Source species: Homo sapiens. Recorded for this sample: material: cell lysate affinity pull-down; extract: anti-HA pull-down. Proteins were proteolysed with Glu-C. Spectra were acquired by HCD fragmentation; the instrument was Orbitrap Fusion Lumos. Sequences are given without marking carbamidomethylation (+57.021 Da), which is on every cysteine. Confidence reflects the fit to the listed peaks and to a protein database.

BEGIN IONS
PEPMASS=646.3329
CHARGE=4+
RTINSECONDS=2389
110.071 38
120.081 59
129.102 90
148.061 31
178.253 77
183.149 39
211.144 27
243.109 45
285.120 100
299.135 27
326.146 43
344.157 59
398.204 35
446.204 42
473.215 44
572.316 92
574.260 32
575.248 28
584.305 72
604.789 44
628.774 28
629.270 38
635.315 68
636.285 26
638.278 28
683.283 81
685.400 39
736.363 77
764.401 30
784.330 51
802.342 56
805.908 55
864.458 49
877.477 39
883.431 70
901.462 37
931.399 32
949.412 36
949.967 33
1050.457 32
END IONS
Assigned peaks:
y1 +E	148.061
y6	636.285
y14(2+)	805.908
b6	572.316
b7 +L	685.400
F immonium	120.081
Hits:
1. RTSGGLLSEAPNEKLFFVDTGSKE: 0.90
Chemical formula: C113H180N30O39
Precursor mass error: +0.0 ppm
Organism: Homo sapiens